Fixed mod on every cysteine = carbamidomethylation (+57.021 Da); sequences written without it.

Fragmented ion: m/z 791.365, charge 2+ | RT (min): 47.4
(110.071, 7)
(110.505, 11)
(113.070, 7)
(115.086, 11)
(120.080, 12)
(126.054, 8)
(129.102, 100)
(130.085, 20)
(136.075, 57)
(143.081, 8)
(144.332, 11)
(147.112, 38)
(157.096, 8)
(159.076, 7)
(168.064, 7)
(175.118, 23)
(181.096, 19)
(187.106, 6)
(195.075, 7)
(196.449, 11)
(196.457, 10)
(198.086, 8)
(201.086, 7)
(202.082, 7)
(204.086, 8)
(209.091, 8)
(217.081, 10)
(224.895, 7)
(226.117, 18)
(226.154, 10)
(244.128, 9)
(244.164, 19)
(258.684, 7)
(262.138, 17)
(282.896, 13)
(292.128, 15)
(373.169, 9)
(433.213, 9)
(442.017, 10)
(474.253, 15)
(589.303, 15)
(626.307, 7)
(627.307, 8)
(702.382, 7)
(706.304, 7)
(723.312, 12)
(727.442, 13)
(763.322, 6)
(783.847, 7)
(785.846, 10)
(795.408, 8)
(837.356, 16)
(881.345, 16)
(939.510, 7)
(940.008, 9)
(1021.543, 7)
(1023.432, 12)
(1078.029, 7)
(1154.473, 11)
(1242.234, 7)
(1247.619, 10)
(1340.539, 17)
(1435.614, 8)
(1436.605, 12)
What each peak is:
- y1-H2O, 129.102
- y1-NH3, 130.085
- y1, 147.112
- y2-H2O, 244.128
- y2, 262.138
- y3-H2O, 373.169
- y7, 723.312
- y8, 837.356
- y9, 1023.432
- y10, 1154.473
- y12, 1340.539
- b13, 1435.614
- y13-NH3, 1436.605
Best hit: KLGEMWNSSSAEDK
Confidence: firm
Elemental formula: C66H104N18O25S
Calculated monoisotopic mass: 1580.7141 Da
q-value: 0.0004
Protein: High mobility group box 1b (hmgb1b, A0A671Y0Q5)
Observed mass: 1580.715 Da
Stretches of unproven order: K1-L2, G3-E4, S8-E12

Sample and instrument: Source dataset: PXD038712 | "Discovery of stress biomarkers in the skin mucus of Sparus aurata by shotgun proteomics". The sample under study is from Sparus aurata. The sample: material: skin mucus; treatment: hypoxia. Proteolysis was carried out with trypsin. Instrument for these spectra: Q Exactive.